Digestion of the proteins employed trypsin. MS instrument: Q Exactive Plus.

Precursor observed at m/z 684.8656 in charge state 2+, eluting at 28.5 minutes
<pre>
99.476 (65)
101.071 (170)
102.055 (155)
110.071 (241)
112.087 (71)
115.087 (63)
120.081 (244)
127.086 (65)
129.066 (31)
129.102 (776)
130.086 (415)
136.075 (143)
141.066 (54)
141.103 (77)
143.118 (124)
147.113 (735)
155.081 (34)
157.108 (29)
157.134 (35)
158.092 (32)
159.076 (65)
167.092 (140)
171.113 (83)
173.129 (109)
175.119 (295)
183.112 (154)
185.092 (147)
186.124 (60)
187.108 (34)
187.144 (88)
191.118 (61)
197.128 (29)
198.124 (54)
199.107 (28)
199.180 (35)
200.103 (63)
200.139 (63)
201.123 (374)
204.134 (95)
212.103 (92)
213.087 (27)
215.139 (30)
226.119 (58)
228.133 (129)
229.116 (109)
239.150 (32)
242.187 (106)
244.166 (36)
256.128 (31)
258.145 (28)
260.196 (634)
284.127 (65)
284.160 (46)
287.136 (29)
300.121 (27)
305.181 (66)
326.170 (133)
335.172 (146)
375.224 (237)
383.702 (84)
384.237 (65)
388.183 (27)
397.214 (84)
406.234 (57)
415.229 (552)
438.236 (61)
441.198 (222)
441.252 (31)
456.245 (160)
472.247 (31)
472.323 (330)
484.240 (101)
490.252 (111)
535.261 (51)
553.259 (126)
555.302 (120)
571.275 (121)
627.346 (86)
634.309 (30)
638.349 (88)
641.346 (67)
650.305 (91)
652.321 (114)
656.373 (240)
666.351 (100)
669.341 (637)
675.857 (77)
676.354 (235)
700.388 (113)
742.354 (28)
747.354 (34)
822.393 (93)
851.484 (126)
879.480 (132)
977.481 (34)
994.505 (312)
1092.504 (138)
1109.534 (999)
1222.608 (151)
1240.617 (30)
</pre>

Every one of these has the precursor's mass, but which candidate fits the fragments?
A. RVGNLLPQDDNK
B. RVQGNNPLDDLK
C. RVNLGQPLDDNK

(B)

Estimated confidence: almost certain
Peak assignments:
b10: 1109.534
y1-H2O: 129.102
y1: 147.113
b6: 669.341
y2: 260.196
y1-NH3: 130.086
int LD-CO: 201.123
b9: 994.505
y3: 375.224
precursor-NH3++: 676.354
int PLDD: 441.198
imm. Q: 101.071
b11: 1222.608
b6++: 335.172
b10-NH3: 1092.504
b6-H2O++: 326.170
b8: 879.480
int VQ: 228.133
a8: 851.484
b5: 555.302
b6-NH3: 652.321
y6: 700.388
y4: 490.252
int LD: 229.116
y2-H2O: 242.187
y9-H2O++: 484.240
int NP: 212.103
b7++: 383.702
precursor-H2O++: 675.857
imm. R-NH3: 112.087
a6: 641.346
b3: 384.237
int VQ-CO: 200.139
b9-NH3: 977.481
b2-NH3: 239.150
y4-H2O: 472.247
b4: 441.252